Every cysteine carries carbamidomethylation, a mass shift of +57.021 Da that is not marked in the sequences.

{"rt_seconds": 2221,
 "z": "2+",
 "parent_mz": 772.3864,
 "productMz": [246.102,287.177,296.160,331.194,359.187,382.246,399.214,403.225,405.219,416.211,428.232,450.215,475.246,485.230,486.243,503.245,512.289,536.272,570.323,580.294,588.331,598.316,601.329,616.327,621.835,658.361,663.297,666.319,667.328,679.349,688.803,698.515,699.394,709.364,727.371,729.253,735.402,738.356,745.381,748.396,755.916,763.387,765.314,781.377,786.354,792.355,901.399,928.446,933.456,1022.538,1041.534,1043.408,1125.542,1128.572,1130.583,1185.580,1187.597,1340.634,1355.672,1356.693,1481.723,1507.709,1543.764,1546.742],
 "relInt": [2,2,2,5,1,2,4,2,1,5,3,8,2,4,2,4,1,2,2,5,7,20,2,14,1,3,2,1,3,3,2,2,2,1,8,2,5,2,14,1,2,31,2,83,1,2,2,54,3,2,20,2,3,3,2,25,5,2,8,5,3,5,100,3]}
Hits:
#1 STGLGSLFPSFSTSR, probability 90%
Molecular formula: C68H106N18O23; Error: -6.2 ppm; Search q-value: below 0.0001; Observed mass: 1542.758 Da; Order taken from the database: S1-T2, P9-R15
Identified fragments: 781.377 (y7) | 928.446 (y8 +F) | 1041.534 (y9 +L) | 1128.572 (y10 +S) | 1185.580 (y11 +G) | 1355.672 (y13 +GL) | 246.102 (b3 +STG) | 359.187 (b4 +L) | 416.211 (b5 +G) | 503.245 (b6 +S) | 616.327 (b7 +L) | 763.387 (b8 +F) | 666.319 (y6-H2O) | 485.230 (b6-H2O) | 598.316 (b7-H2O) | 745.381 (b8-H2O) | 331.194 (a4) | 475.246 (a6) | 588.331 (a7) | 735.402 (a8) | 1543.764 (precursor)

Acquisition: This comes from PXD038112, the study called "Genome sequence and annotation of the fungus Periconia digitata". The sample is from Periconia digitata. Experimental condition: strain: Y3 (CNCM I-4278); material: mycelium. Digestion: trypsin. Measurements were performed with timsTOF Pro as the instrument.